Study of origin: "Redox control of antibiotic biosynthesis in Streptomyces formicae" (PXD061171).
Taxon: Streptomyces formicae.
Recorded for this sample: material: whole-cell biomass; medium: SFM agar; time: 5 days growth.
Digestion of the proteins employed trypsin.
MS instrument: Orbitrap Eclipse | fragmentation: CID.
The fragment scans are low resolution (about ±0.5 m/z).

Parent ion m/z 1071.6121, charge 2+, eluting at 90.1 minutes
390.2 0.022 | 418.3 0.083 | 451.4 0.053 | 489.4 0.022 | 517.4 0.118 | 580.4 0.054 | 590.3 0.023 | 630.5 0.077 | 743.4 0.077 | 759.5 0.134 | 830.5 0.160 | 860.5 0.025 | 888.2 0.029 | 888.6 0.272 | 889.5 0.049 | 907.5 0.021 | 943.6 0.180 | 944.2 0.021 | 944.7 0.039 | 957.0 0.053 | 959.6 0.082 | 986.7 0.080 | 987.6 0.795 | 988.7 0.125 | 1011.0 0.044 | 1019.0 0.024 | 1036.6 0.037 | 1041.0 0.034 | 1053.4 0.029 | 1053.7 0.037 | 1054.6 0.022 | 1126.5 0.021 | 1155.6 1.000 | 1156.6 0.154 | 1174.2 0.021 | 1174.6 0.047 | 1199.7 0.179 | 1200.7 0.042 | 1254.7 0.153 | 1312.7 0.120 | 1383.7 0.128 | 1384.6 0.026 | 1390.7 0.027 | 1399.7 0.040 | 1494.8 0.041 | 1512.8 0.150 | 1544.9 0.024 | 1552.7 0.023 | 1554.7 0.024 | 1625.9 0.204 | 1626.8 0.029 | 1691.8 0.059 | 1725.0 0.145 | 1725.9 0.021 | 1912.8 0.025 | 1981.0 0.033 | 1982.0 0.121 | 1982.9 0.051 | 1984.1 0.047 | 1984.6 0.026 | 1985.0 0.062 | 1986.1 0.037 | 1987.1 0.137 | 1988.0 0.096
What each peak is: 390.2 [a1+] | 418.3 [b1+] | 451.4 [y1+] | 489.4 [a2+] | 517.4 [b2+] | 580.4 [y2+] | 630.5 [b3+] | 743.4 [y3+] | 759.5 [b4+] | 830.5 [y4+] | 860.5 [a5+] | 888.6 [b5+] | 889.5 [b5+ isotope] | 943.6 [y5+] | 959.6 [a6+] | 987.6 [b6+] | 988.7 [b6+ isotope] | 1155.6 [y7+] | 1156.6 [y7+ isotope] | 1199.7 [b8+] | 1200.7 [b8+ isotope] | 1254.7 [y8+] | 1312.7 [b9+] | 1383.7 [y9+] | 1384.6 [y9+ isotope] | 1399.7 [b10+] | 1494.8 [y10-H2O+] | 1512.8 [y10+] | 1544.9 [b11-H2O+] | 1625.9 [y11+] | 1626.8 [y11+ isotope] | 1691.8 [b12+] | 1725.0 [y12+] | 1725.9 [y12+ isotope]
Candidate sequences:
1. (tmtpro)-LVLEEVPDISYEK(tmtpro) | 0.99
Modified residues: a TMTpro tag on the N-terminus and a TMTpro tag on K13 | Elemental formula: C86[13C]14H162N16[15N]4O30 | Calculated mass: 2141.2117 Da | Precursor error: -0.9 ppm | Share of listed intensity explained: 79% | Bond coverage: 11 of 12 | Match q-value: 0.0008 | Measured neutral mass: 2141.210 Da | Termini: one end was not made by the enzyme | Residues the ladder does not order: P7-D8